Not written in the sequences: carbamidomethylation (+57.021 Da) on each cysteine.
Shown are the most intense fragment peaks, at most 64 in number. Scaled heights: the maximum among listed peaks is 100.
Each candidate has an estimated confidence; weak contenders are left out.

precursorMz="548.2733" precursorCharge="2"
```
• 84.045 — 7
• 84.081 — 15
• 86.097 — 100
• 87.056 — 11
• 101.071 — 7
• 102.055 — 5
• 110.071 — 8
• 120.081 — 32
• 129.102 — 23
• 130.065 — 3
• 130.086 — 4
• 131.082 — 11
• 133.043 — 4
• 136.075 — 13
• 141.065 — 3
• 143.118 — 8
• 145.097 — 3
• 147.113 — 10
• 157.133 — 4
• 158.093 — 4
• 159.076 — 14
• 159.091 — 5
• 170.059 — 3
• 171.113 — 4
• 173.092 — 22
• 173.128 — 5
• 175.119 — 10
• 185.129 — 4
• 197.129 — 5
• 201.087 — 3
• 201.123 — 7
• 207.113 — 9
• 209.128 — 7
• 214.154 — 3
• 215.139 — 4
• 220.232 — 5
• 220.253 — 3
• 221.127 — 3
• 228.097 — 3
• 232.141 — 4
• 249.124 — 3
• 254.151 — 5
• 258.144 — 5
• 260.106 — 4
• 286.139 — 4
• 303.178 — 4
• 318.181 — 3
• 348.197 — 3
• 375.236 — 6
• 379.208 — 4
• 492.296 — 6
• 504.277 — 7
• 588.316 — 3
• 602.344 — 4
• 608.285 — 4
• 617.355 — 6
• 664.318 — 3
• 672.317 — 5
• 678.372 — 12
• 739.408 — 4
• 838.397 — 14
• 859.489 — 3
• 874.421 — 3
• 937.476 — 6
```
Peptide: SAVCWLFGR
ID confidence: 0.99
PTMs: only the fixed ones | Formula: C50H74N14O12S | Precursor error: -1.0 ppm | Share of listed intensity explained: 48% | Bonds covered: 7 of 8 | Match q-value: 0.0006 | Precursor neutral mass: 1094.532 Da | Stretches of unproven order: S1-A2
Assigned peaks: 86.097 immonium L/I | 120.081 immonium F | 131.082 a(2) | 133.043 immonium C(cam) | 141.065 b(2)-H2O | 143.118 internal-AV-CO | 158.093 y(1)-NH3 | 159.076 b(2) | 159.091 immonium W | 171.113 internal-AV | 175.119 y(1) | 232.141 y(2) | 258.144 b(3) | 260.106 internal-VC | 318.181 internal-LFG | 379.208 y(3) | 492.296 y(4) | 678.372 y(5) | 838.397 y(6) | 937.476 y(7)

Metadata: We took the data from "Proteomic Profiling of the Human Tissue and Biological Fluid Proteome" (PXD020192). Material from Homo sapiens was analysed. Sample conditions: material: medulla oblongata; clinical group: normal. The protease here was trypsin. Acquired on Q Exactive HF with HCD.